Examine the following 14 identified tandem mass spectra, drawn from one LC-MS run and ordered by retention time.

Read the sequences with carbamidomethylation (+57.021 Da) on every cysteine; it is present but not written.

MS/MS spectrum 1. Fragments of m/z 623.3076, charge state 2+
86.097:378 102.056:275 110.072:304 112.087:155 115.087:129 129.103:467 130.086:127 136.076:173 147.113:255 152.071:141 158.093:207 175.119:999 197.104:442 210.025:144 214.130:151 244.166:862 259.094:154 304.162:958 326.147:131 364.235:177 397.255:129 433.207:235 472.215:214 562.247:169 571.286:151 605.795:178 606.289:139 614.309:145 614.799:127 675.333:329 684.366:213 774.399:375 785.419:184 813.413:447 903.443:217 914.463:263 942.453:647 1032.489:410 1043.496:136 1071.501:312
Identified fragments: y1 +R at 175.119, y2 +E at 304.162, y3 +E at 433.207, y4 +E at 562.247, y5 +L at 675.333, y6 +V at 774.399, y7 +E at 903.443, y8 +E at 1032.489, b2 +GR at 214.130, b4 +EE at 472.215, b5 +V at 571.286, b6 +L at 684.366, b7 +E at 813.413, b8 +E at 942.453, b9 +E at 1071.501, y1-NH3 at 158.093, b2-NH3 at 197.104, b3-NH3 at 326.147, a7 at 785.419, a8 at 914.463, a9 at 1043.496, parent-H2O++ at 614.309, parent-NH3++ at 614.799, int EE at 259.094, imm L/I at 86.097, imm E at 102.056, imm R-NH3 at 112.087
Assignment: GREEVLEEER
Confidence: confident, 99%
Elemental formula: C50H84N16O21; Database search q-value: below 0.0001

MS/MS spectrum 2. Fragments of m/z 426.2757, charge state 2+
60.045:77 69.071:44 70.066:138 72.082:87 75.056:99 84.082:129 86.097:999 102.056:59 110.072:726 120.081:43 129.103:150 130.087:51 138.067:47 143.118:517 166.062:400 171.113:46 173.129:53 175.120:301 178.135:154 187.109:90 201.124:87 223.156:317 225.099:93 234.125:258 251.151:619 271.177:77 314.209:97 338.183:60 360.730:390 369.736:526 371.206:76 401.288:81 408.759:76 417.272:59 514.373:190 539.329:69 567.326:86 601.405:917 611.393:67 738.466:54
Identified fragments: y1 +R at 175.120, y3 +LI at 401.288, y4 +I at 514.373, y5 +S at 601.405, y6 +H at 738.466, y6++ at 369.736, b2 +LH at 251.151, b3 +S at 338.183, y2-NH3 at 271.177, y6-H2O++ at 360.730, a2 at 223.156, parent-H2O++ at 417.272, int SI-CO at 173.129, int SI at 201.124, int HS at 225.099, int SIL at 314.209, imm S at 60.045, imm L/I at 86.097, imm H at 110.072
Assignment: LHSILIR
Confidence: confident, 98%
Elemental formula: C39H70N12O9; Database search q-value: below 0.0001

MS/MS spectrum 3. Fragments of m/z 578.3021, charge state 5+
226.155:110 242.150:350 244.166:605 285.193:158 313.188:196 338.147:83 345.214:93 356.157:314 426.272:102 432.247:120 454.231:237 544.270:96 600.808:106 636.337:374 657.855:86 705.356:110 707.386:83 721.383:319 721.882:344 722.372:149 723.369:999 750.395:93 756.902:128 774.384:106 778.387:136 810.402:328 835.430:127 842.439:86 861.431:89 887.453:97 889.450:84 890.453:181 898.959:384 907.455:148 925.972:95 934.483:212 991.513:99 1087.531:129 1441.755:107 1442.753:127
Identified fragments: y2 +PK at 244.166, y3 +T at 345.214, y4 +S at 432.247, y6 +GF at 636.337, y7 +S at 723.369, y8 +S at 810.402, y9 +P at 907.455, y9++ at 454.231, b3 +LAG at 242.150, b4 +A at 313.188, b5 +L at 426.272, b22+++ at 722.372, y2-H2O at 226.155, y7-H2O at 705.356, y9-H2O at 889.450, a4 at 285.193, int AEH at 338.147, int PGSN at 356.157
Assignment: LAGALIAEHGKDIQHAPGSNPSSGFSTPK
Confidence: fairly confident, 90%
Elemental formula: C126H199N37O41; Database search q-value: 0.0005

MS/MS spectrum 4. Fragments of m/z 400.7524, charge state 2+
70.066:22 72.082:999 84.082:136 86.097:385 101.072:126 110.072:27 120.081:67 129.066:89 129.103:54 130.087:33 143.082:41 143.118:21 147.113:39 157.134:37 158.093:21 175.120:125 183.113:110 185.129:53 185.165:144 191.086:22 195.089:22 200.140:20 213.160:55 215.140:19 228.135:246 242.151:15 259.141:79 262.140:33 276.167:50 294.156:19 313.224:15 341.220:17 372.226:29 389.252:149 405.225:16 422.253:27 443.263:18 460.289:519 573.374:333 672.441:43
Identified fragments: y1 +R at 175.120, y2 +T at 276.167, y3 +L at 389.252, y4 +A at 460.289, y5 +L at 573.374, y6 +V at 672.441, b2 +GA at 129.066, b3 +V at 228.135, b4 +L at 341.220, y1-NH3 at 158.093, y2-NH3 at 259.141, y3-NH3 at 372.226, y4-NH3 at 443.263, a2 at 101.072, a3 at 200.140, a4 at 313.224, int LA-CO at 157.134, int LA at 185.129, int VL-CO at 185.165, int VL at 213.160, int LT at 215.140, imm V at 72.082, imm L/I at 86.097
Assignment: GAVLALTR
Confidence: confident, 99%
Elemental formula: C35H65N11O10; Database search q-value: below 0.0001

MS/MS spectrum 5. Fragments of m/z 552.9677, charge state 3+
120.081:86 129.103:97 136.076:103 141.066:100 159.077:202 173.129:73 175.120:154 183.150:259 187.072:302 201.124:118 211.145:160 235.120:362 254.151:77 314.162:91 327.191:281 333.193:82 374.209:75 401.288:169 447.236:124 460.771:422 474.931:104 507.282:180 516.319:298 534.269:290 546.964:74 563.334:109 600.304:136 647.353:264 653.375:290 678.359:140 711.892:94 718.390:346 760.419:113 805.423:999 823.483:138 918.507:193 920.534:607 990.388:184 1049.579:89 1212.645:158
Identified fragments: y1 +R at 175.120, y3 +II at 401.288, y4 +D at 516.319, y5 +H at 653.375, y5++ at 327.191, y7 +GL at 823.483, y8 +P at 920.534, y8++ at 460.771, y9 +E at 1049.579, y10 +Y at 1212.645, y12++ +PI at 711.892, y12+++ at 474.931, y13++ +P at 760.419, y13+++ at 507.282, b2 +HP at 235.120, b3-H2O at 314.162, parent-H2O+++ at 546.964, int PI-CO at 183.150, int PI at 211.145, int PIY at 374.209, int PPIYE at 600.304, imm Y at 136.076
Assignment: HPPIYEPGLHDIIR
Confidence: confident, 99%
Elemental formula: C77H117N21O20; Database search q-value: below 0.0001; Species: Gibberella zeae

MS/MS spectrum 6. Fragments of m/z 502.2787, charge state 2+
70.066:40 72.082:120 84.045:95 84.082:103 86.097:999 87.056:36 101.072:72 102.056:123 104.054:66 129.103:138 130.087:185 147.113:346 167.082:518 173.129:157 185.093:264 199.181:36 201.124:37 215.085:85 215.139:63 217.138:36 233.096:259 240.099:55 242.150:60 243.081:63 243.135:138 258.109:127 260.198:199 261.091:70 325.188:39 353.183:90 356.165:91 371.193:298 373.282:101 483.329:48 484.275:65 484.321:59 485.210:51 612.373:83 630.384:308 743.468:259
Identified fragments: y1 +K at 147.113, y2 +I at 260.198, y3 +I at 373.282, y5 +EQ at 630.384, y6 +L at 743.468, b2 +EM at 261.091, y1-H2O at 129.103, y1-NH3 at 130.087, y4-H2O at 483.329, y5-H2O at 612.373, b2-H2O at 243.081, b3-H2O at 356.165, b4-H2O at 485.210, a1 at 102.056, a2 at 233.096, int LE-CO at 215.139, int EQ-H2O at 240.099, int QI at 242.150, int LE at 243.135, int EQ at 258.109, int LEQ-H2O at 353.183, int LEQ at 371.193, int LEQI at 484.275, imm E-H2O at 84.045, imm K-NH3 at 84.082, imm L/I at 86.097, imm Q at 101.072, imm M at 104.054
Assignment: EMLEQIIK
Confidence: confident, 99%
Elemental formula: C44H78N10O14S; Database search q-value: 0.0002; Species: Gibberella zeae

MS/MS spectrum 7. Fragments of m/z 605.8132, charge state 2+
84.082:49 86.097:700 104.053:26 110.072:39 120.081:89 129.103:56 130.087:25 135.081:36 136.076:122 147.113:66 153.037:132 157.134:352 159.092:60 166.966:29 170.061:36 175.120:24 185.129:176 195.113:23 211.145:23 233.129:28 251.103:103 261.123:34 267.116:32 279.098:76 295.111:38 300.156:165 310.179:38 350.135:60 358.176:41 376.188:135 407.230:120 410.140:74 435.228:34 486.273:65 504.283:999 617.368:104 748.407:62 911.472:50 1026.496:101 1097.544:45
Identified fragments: y1 +K at 147.113, y2 +Y at 310.179, y3 +P at 407.230, y4 +P at 504.283, y5 +L at 617.368, y6 +M at 748.407, y7 +Y at 911.472, y8 +D at 1026.496, y9 +A at 1097.544, b2 +LA at 185.129, b3 +D at 300.156, y1-H2O at 129.103, y1-NH3 at 130.087, y4-H2O at 486.273, a2 at 157.134, int PP at 195.113, int LP at 211.145, int PY-CO at 233.129, int DY-CO at 251.103, int PY at 261.123, int YM-CO at 267.116, int DY at 279.098, int YM at 295.111, int ADY at 350.135, int PPY at 358.176, int DYM at 410.140, imm K-NH3 at 84.082, imm L/I at 86.097, imm M at 104.053, imm Y at 136.076
Assignment: LADYMLPPYK
Confidence: confident, 99%
Elemental formula: C58H87N11O15S; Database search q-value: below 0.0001; Species: Gibberella zeae

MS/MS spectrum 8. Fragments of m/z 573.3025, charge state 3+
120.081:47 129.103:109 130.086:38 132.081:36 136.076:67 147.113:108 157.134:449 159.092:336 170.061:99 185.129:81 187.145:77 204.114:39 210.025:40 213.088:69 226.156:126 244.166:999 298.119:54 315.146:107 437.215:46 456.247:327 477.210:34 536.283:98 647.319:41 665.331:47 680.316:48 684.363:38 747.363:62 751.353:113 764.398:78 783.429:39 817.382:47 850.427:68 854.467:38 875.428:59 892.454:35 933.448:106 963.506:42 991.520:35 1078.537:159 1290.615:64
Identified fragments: y1 +K at 147.113, y2 +P at 244.166, y4 +PD at 456.247, y6 +LD at 684.363, y7 +V at 783.429, y8 +A at 854.467, y9 +H at 991.520, b2 +AI at 185.129, y1-H2O at 129.103, y1-NH3 at 130.086, y2-H2O at 226.156, a2 at 157.134, int DP at 213.088, int WQ at 315.146, int VEHA at 437.215, imm W at 159.092
Assignment: AIWQVEHAVLDPDPK
Confidence: confident, 99%
Elemental formula: C79H120N20O23; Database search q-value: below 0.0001; Species: Gibberella zeae

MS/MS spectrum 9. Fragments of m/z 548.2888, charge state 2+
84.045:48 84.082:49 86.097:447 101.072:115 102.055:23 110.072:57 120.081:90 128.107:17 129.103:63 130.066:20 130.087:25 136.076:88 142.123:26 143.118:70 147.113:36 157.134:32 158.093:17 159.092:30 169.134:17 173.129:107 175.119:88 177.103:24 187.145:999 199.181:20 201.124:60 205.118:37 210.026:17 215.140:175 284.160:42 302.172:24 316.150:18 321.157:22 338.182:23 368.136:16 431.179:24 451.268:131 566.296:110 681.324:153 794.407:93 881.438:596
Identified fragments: y1 +R at 175.119, y2 +Y at 338.182, y3 +L at 451.268, y4 +D at 566.296, y5 +D at 681.324, y6 +L at 794.407, y7 +S at 881.438, b2 +TL at 215.140, b3 +S at 302.172, y1-NH3 at 158.093, y2-NH3 at 321.157, b3-H2O at 284.160, a2 at 187.145, int LS-CO at 173.129, int LS at 201.124, int SLD at 316.150, int SLDD at 431.179, imm L/I at 86.097, imm Y at 136.076
Assignment: TLSLDDLYR
Confidence: confident, 99%
Elemental formula: C48H78N12O17; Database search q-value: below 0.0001

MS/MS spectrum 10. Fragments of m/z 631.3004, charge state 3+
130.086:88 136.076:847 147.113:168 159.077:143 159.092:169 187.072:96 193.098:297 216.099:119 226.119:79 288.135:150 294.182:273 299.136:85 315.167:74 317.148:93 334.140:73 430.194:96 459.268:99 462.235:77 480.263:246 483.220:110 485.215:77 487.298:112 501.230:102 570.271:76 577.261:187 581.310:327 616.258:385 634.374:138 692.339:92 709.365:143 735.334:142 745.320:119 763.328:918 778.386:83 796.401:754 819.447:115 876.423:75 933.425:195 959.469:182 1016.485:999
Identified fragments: y1 +K at 147.113, y2 +F at 294.182, y3 +W at 480.263, y4 +T at 581.310, y5 +Q at 709.365, y6 +S at 796.401, y7 +Y at 959.469, y8 +G at 1016.485, b2 +DA at 187.072, b4 +DK at 430.194, b5 +A at 501.230, b6 +D at 616.258, b7 +F at 763.328, b9 +IG at 933.425, y1-NH3 at 130.086, y5-NH3 at 692.339, y6-H2O at 778.386, b5-H2O at 483.220, b7-H2O at 745.320, a2 at 159.077, a7 at 735.334, int SQ at 216.099, int TW at 288.135, int SQT-H2O at 299.136, int ADK at 315.167, int SQT at 317.148, int ADF at 334.140, int KADF at 462.235, imm Y at 136.076, imm W at 159.092
Assignment: DADKADFIGYSQTWFK
Confidence: confident, 99%
Elemental formula: C88H122N20O27; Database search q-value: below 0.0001; Species: Gibberella zeae

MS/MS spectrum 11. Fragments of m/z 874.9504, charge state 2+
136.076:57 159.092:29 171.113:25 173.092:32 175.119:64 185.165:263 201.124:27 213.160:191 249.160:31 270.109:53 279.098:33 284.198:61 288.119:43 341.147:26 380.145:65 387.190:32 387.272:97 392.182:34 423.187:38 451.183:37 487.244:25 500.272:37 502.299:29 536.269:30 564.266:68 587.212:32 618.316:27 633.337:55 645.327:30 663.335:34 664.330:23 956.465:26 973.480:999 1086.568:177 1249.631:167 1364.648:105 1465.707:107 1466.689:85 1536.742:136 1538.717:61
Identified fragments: y1 +R at 175.119, y3 +VL at 387.272, y4 +D at 502.299, y5 +M at 633.337, y8 +PNE at 973.480, y8++ at 487.244, y9 +L at 1086.568, y10 +Y at 1249.631, y11 +D at 1364.648, y12 +T at 1465.707, y13 +A at 1536.742, b2 +IV at 213.160, b3 +A at 284.198, b5 +TD at 500.272, b6 +Y at 663.335, b6-H2O at 645.327, a2 at 185.165, int VA at 171.113, int AT at 173.092, int ATD-H2O at 270.109, int DY at 279.098, int ATD at 288.119, int PNE at 341.147, int TDY at 380.145, int VATD at 387.190, int DYL at 392.182, int ATDY at 451.183, int PNEMD at 587.212, imm Y at 136.076
Assignment: IVATDYLPNEMDVLR
Confidence: confident, 99%
Elemental formula: C77H125N19O25S; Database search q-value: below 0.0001; Species: Gibberella zeae

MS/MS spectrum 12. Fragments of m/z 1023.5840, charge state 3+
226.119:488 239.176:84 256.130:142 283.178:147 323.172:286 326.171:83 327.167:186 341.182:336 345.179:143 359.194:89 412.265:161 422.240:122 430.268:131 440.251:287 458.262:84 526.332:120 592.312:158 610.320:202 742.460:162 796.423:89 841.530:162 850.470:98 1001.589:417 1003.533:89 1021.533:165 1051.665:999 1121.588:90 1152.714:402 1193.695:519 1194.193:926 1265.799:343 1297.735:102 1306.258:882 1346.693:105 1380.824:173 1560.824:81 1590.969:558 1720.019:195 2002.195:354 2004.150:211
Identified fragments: y6 at 742.460, y7 +V at 841.530, y9 +PL at 1051.665, y9++ at 526.332, y10 +T at 1152.714, y11 +I at 1265.799, y12 +D at 1380.824, y14 +PL at 1590.969, y15 +E at 1720.019, y18 +PGK at 2002.195, y18++ at 1001.589, y22++ at 1193.695, y24++ +PQ at 1306.258, b4 at 359.194, b5 +V at 458.262, y24-NH3++ at 1297.735, b4-H2O at 341.182, b5-H2O at 440.251, a5 at 430.268, int PQ at 226.119, int PGK at 283.178, int PQP at 323.172, int PLD at 326.171, int VPQP at 422.240, int PQPSSL at 610.320, y22++ iso1 at 1194.193
Assignment: ALSSVPQPSSLPGKEPLDITPLVQLQVVR
Confidence: fairly confident, 90%
Elemental formula: C138H234N36O42; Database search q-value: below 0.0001; Species: Gibberella zeae

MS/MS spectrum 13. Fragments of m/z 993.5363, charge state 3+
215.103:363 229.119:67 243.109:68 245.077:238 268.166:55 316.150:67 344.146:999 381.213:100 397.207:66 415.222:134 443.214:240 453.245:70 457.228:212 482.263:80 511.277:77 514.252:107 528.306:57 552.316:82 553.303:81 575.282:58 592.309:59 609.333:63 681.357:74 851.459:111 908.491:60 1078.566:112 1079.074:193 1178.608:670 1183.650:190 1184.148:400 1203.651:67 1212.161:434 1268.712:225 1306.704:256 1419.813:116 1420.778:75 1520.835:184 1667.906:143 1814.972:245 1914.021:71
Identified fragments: y3 +SFK at 381.213, y4 +T at 482.263, y5 +A at 553.303, y6 +Q at 681.357, y8 +GI at 851.459, y11 +PTE at 1178.608, y12 +K at 1306.704, y14 +TI at 1520.835, y15 +F at 1667.906, y16 +F at 1814.972, y17 +V at 1914.021, y19++ +NQ at 1078.566, y21++ +PI at 1183.650, y22++ +G at 1212.161, y23++ +L at 1268.712, b2 +VD at 215.103, b3 +E at 344.146, b4 +V at 443.214, y22-NH3++ at 1203.651, a3 at 316.150, a4 at 415.222, int EV at 229.119, int NQ at 243.109, int DE at 245.077, int LGP at 268.166, int PINQ at 453.245, int DEVL at 457.228, int PINQV at 552.316, y19++ iso1 at 1079.074, y21++ iso1 at 1184.148
Assignment: VDEVLGPINQVFFTIKPTEGIQATSFK
Confidence: confident, 99%
Elemental formula: C138H216N32O41; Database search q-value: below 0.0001; Species: Gibberella zeae

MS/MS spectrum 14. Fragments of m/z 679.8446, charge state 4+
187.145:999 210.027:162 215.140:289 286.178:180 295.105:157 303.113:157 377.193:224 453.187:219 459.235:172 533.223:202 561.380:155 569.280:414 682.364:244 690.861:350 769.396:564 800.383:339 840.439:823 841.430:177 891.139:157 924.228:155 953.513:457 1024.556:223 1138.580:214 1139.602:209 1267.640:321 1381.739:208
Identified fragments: y5 at 569.280, y6 +L at 682.364, y7 +S at 769.396, y8 +A at 840.439, y9 +L at 953.513, y10 +A at 1024.556, y11 +N at 1138.580, y12 +E at 1267.640, y13++ +L at 690.861, b2 +TI at 215.140, b3 +A at 286.178, b8-H2O at 800.383, a2 at 187.145, int CAA at 303.113
Assignment: TIAMVCAAYAANVLENALASLGHEAR
Confidence: fairly confident, 90%
Elemental formula: C116H190N34O37S2; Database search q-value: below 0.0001; Species: Gibberella zeae

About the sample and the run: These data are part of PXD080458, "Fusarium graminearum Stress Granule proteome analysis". The sample originates from Fusarium graminearum. Experimental condition: extract: stress granule-enriched fraction. Digestion of the proteins employed trypsin. Measured on Q Exactive.